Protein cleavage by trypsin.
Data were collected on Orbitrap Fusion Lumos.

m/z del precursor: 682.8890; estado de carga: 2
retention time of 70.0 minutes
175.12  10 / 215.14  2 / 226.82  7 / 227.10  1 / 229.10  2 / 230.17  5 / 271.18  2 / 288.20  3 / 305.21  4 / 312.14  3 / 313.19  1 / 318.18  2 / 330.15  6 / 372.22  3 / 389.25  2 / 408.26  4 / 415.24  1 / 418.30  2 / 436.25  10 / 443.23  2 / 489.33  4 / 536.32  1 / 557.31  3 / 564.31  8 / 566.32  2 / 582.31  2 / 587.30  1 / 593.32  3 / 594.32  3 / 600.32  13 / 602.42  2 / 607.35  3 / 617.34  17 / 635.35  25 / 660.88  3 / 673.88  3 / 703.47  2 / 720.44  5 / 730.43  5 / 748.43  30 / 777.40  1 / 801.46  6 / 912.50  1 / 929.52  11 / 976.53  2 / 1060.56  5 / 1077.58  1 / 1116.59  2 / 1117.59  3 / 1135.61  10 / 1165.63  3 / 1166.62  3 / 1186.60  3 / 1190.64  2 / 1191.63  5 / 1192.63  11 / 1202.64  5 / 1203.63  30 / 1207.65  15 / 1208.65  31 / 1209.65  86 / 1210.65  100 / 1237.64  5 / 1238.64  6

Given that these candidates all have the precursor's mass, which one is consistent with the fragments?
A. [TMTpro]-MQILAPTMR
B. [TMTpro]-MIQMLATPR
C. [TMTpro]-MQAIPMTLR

C, [TMTpro]-MQAIPMTLR.

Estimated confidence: very high, 99%
Labelled peaks: y1 = 175.12 | y2-17 = 271.18 | y2 = 288.20 | cleaved tag = 305.21 | int PMT-18 = 312.14 | int QAI = 313.19 | int PMT = 330.15 | y3-17 = 372.22 | y3 = 389.25 | a1 = 408.26 | b1 = 436.25 | int IPMT = 443.23 | a2 = 536.32 | b2 = 564.31 | y5-17 = 600.32 | a3 = 607.35 | y5 = 617.34 | b3 = 635.35 | parent-18^2 = 673.88 | a4 = 720.44 | y6 = 730.43 | b4 = 748.43 | y7 = 801.46 | y8-17 = 912.50 | y8 = 929.52 | b6 = 976.53 | b7 = 1077.58